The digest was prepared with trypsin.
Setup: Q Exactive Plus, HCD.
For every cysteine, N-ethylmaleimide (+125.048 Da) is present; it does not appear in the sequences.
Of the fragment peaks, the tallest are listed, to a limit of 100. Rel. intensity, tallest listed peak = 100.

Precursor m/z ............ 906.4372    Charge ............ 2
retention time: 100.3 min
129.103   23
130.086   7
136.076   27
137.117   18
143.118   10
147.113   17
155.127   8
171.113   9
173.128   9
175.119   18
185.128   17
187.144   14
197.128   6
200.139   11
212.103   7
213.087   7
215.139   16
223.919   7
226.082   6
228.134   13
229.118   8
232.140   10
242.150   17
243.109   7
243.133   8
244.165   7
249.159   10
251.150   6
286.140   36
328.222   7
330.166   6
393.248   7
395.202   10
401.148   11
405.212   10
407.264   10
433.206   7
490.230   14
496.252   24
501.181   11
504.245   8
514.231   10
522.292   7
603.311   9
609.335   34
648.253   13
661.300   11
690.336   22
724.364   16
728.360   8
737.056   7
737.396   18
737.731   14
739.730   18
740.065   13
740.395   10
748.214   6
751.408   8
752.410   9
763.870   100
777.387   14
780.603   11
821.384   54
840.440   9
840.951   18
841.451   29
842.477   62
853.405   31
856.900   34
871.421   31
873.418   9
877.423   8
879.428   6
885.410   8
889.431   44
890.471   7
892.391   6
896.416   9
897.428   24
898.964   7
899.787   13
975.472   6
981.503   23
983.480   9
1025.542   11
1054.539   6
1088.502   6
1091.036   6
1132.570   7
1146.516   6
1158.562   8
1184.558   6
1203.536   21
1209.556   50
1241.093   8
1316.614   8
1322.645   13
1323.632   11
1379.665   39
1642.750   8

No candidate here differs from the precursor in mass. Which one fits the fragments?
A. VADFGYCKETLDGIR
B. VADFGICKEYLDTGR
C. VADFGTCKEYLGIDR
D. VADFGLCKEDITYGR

D
Matched b and y ions stand at 11 for A, 18 for B, 11 for C and 23 for D.

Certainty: 0.99
Peak annotations:
ion	m/z
y1 +R	175.119
y2 +G	232.140
y3 +Y	395.202
y4 +T	496.252
y5 +I	609.335
y6 +D	724.364
y7 +E	853.405
y8 +K	981.503
y9 +C	1209.556
y10 +L	1322.645
y11 +G	1379.665
y11++	690.336
y12++ +F	763.870
y13++ +D	821.384
y14++ +A	856.900
b2 +VA	171.113
b3 +D	286.140
b4 +F	433.206
b5 +G	490.230
b6 +L	603.311
b9 +CKE	1088.502
b10 +D	1203.536
b11 +I	1316.614
a2	143.118
a4	405.212
p-H2O++	897.428
internal IT-CO	187.144
internal IT-H2O	197.128
internal IT	215.139
internal DI	229.118
internal DIT	330.166
Y immonium	136.076